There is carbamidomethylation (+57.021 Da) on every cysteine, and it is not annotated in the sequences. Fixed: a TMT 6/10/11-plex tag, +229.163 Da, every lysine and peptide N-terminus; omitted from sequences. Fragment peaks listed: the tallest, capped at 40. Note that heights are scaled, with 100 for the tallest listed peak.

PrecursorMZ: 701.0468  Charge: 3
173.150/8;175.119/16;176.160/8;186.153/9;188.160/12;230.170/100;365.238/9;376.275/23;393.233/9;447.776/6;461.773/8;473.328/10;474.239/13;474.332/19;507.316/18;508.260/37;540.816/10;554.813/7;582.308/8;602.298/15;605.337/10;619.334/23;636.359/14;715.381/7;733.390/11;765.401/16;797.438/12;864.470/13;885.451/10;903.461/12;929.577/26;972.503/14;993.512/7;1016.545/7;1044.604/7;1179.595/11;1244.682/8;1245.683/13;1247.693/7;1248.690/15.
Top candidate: YDGKWEVEEMK
Certainty: 0.99
Modified residues: only the fixed ones
Elemental formula: C87[13C]12H152N17[15N]3O27S
Calculated mass: 2100.1170 Da
Matched intensity: 54%
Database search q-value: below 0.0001
Neutral mass: 2100.119 Da
Marked peaks:
- tag ion, 230.17
- a1, 365.24
- y1, 376.28
- b1, 393.23
- b4++, 461.77
- y2, 507.32
- b2, 508.26
- b5++, 554.81
- b6++, 619.33
- y3, 636.36
- b8++, 733.39
- y4, 765.40
- y9++, 797.44
- y5, 864.47
- y6, 993.51
- y7, 1179.60
Likely also present: EDGAISTIVLR (2+, m/z 701.91): y1 175.12, b2 474.24, b4 602.30, b5 715.38, b7 903.46, y9 929.58, b8 1016.55, y10 1044.60

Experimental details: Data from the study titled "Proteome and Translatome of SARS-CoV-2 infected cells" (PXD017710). Material from Homo sapiens was analysed. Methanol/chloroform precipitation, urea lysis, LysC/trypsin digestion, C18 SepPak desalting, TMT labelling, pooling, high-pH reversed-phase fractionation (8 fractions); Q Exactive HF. Sample conditions: run type: fraction series; material: cells; fraction: 3. The protein sample was treated with trypsin for digestion. These are HCD spectra acquired on Q Exactive HF.